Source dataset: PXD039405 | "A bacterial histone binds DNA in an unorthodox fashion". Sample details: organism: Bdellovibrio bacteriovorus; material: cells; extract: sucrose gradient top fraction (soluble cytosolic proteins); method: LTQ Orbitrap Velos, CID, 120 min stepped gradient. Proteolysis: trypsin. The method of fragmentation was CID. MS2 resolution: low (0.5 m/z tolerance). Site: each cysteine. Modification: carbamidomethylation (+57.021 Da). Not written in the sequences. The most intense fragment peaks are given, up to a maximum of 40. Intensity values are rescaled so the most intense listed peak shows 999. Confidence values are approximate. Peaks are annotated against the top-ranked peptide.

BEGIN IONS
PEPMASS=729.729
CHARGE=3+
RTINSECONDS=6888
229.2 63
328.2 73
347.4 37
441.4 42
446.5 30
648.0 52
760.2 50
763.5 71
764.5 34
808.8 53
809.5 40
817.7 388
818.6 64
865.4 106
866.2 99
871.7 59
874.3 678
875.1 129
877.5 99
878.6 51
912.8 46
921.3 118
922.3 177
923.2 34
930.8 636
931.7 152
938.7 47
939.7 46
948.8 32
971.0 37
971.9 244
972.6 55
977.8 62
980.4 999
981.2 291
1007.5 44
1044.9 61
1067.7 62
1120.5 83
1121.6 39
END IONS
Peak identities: y3 = 347.4, y4 = 446.5, y7 = 763.5, y8 = 877.5, y10 = 1120.5, y13++ = 760.2, y14++ = 817.7, y15++ = 874.3, y16++ = 930.8, y17++ = 980.4, y18++ = 1044.9, b2 = 229.2, b3 = 328.2, b4 = 441.4, b8 = 938.7, b9 = 1067.7, b15++ = 871.7, b16++ = 921.3, b17++ = 977.8, y15-NH3++ or y15-H2O++ = 865.4, y7 iso1 = 764.5, y8 iso1 = 878.6, y10 iso1 = 1121.6
Match: VEVLIDRIENENGM[Oxidation]IVLSK
Chance of being right: 0.99
PTMs: oxidation on M14
Chemical formula: C94H163N25O32S
Calculated mass: 2186.1617 Da
Explained intensity: 71%
Backbone bonds with an ion: 13 of 18
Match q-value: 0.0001
Measured neutral mass: 2186.165 Da